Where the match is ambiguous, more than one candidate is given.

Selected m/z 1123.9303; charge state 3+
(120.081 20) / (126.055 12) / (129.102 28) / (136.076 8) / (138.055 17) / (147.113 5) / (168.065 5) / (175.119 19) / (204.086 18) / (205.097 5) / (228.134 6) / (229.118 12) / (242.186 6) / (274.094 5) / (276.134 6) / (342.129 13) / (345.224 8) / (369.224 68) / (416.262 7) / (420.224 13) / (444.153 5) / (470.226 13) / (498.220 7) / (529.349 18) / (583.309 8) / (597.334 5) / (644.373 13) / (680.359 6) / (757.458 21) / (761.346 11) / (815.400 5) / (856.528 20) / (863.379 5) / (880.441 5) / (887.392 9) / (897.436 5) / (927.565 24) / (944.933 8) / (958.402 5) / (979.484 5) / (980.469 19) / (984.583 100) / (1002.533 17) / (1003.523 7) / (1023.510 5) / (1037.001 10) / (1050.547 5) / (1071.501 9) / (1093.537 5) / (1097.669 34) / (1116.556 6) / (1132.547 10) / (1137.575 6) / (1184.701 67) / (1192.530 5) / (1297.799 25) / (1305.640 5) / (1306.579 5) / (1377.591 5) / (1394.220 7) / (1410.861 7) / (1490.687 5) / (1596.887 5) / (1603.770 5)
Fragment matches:
* 175.12 = y1
* 345.22 = y3
* 416.26 = y4
* 529.35 = y5
* 644.37 = y6
* 757.46 = y7
* 856.53 = y8
* 927.57 = y9
* 984.58 = y10
* 1097.67 = y11
* 1184.70 = y12
* 1297.80 = y13
* 1410.86 = y14
* 242.19 = b2
* 583.31 = b5
* 680.36 = b6
* 1002.53 = b9
* 944.93 = b17^2
* 980.47 = b18^2
* 1037.00 = b19^2
* 1093.54 = b20^2
* 228.13 = int. GAV
* 229.12 = int. ID
* 342.13 = int. PDE
* 420.22 = int. PPPQ
* 444.15 = int. PC[+57.0215]AD
* 470.23 = int. KPDE
Rank 1: LKPDEPPPQPC[+57.0215]ADSLQDALLSLGAVIDIAGLR
Posterior probability: 99%
Mods: carbamidomethylation on C11
Theoretical neutral mass: 3368.7650 Da
Mass error: +1.2 ppm
Backbone bonds with an ion: 18 of 31
Species: Mus musculus
Observed mass: 3368.769 Da
Residues the ladder does not order: L1-K2, P3-E5, P7-Q9, P10-D17, G30-L31

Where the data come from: Species: Mus musculus. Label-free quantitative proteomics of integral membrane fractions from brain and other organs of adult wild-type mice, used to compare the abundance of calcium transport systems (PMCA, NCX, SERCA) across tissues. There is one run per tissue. The sample: genotype: wild type; material: forebrain; extract: integral membrane fraction (carbonate-extracted); time: adult. Cleavage enzyme: trypsin.